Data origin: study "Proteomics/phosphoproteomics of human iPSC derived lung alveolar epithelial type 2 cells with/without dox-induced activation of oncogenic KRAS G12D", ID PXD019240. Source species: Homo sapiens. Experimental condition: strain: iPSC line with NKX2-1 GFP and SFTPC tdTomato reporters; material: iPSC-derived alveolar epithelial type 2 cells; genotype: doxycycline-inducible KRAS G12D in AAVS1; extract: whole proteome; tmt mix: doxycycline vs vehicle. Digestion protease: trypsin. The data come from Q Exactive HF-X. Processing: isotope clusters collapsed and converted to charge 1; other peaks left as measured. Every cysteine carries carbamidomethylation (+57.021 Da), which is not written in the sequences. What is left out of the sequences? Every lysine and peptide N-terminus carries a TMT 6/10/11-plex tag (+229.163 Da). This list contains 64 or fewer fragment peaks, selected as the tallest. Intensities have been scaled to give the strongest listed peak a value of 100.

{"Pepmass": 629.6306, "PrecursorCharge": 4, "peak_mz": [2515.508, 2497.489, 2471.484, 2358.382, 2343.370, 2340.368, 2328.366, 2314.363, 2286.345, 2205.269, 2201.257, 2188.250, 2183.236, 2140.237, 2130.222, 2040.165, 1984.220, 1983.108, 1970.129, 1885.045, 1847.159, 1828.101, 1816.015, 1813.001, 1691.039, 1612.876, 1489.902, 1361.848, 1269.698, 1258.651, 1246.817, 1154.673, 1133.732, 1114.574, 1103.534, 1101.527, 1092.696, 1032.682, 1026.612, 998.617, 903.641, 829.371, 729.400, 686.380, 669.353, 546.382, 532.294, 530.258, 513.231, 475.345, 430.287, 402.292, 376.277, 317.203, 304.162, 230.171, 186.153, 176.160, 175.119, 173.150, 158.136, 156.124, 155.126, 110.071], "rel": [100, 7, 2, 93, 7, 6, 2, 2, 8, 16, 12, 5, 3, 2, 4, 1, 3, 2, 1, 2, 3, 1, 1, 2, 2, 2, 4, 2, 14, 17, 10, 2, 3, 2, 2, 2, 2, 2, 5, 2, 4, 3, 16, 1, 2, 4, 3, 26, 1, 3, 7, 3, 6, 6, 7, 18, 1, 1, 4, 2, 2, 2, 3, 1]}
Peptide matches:
  SSQHKQDLTEKAVK (very high)
Mods: only the fixed ones; Molecular formula: C99[13C]16H195N25[15N]4O32; Precursor error: -0.3 ppm; Share of listed intensity explained: 42%; Cleavages seen: 12 of 13; Taxon: Homo sapiens
Annotated peaks:
- 2515.51: p
- 230.17: whole tag
- 1269.70: b7
- 1246.82: y7
- 317.20: b1
- 376.28: y1
- 1026.61: b5
- 903.64: y4
- 1489.90: y9
- 546.38: y3
- 532.29: b3
- 1847.16: y10
- 475.35: y2
- 1984.22: y11
- 1133.73: y6
- 669.35: b4
- 1361.85: y8
- 998.62: a5
- 1612.88: b10
- 2140.24: b13
- 1154.67: b6
- 1032.68: y5
- 110.07: H immonium
- 1970.13: b11